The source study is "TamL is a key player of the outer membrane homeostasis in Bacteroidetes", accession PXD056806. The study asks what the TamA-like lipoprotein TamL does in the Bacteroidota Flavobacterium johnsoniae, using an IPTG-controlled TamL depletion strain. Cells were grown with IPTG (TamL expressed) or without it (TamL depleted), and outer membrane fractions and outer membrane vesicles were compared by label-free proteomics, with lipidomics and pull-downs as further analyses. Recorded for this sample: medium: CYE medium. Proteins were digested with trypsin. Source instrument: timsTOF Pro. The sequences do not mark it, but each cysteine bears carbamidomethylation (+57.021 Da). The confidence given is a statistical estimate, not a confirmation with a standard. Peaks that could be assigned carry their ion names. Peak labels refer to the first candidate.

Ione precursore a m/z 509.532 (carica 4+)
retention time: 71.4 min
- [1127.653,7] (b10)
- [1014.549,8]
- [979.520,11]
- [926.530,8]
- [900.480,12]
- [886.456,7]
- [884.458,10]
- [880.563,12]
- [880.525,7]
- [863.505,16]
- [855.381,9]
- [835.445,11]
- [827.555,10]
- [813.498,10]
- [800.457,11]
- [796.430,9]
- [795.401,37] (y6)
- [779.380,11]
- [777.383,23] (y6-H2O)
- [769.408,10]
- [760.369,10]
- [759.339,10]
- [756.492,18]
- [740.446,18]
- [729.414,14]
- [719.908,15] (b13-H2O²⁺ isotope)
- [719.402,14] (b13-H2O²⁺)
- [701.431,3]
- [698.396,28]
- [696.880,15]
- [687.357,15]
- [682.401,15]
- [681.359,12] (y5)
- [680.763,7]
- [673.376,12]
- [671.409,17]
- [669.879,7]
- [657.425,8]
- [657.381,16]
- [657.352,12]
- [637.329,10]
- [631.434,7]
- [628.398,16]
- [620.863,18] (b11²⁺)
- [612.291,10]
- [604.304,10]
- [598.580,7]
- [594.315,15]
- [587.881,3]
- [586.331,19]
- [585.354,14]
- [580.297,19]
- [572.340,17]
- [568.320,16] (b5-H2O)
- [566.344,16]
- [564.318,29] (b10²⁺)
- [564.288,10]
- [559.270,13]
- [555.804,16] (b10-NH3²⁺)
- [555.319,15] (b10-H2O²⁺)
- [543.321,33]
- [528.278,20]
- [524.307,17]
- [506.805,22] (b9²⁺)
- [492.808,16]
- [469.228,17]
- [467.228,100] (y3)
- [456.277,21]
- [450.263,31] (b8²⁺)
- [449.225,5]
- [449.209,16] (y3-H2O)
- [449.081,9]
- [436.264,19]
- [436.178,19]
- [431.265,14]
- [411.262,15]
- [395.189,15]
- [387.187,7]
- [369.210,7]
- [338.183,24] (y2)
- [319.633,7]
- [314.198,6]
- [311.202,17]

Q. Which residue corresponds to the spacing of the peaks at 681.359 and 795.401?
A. The gap equals 114.042 and corresponds to asparagine (N), which has a residue mass of 114.043.

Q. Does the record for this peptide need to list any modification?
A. No, none to report.

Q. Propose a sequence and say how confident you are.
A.
1) KVDKDILSLDLNTLEYR, probability 99%

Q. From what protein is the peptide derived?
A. 3-hydroxyacyl-CoA dehydrogenase, NAD-binding (Fjoh_4753, A5FAL7), residues 308 to 324.

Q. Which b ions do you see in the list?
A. b8, b9, b10 and b11.